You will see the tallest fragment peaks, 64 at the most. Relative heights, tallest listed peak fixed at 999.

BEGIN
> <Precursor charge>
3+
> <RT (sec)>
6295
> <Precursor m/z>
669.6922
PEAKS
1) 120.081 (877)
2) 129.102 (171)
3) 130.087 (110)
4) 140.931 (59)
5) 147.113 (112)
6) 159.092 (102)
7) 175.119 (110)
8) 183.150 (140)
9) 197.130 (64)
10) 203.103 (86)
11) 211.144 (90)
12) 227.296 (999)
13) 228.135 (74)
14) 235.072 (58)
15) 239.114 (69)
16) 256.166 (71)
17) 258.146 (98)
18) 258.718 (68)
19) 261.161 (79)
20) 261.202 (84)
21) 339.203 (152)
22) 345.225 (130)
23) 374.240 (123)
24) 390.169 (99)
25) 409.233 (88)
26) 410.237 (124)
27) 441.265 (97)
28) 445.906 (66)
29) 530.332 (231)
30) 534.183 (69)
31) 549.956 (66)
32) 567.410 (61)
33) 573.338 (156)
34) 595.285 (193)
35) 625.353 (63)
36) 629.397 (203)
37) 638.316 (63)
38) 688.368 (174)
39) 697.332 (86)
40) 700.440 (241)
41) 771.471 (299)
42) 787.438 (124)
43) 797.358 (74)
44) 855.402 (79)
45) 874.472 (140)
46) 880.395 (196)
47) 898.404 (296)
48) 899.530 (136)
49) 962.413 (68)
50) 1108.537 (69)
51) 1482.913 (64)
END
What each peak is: 147.113 y1 +K, 374.240 y3 +VQ, 530.332 y5 +GV, 629.397 y6 +V, 700.440 y7 +A, 771.471 y8 +A, 899.530 y9 +Q, 211.144 b2 +LP, 797.358 b6, 898.404 b7 +T, 1108.537 b9 +PL, 129.102 y1-H2O, 130.087 y1-NH3, 258.146 y2-NH3, 880.395 b7-H2O, 183.150 a2, 228.135 internal AVG, 256.166 internal VGV, 339.203 internal PLQ, 390.169 internal PYE
Potential peptides:
#1 LPYEYMTPLQAAVGVVQK (prob. 99%)
Modified residues: none
Molecular formula: C93H147N21O26S
Error: +0.0 ppm
Cleavages seen: 10 of 17
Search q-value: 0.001

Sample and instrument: Origin (species): Arabidopsis thaliana. The sample: strain: Col-0; material: seedlings, 7-day-old; extract: streptavidin pull-down of biotinylated proteins, on-bead trypsin digest. The sample was digested using trypsin. MS/MS on Orbitrap Exploris 480, fragmentation by HCD.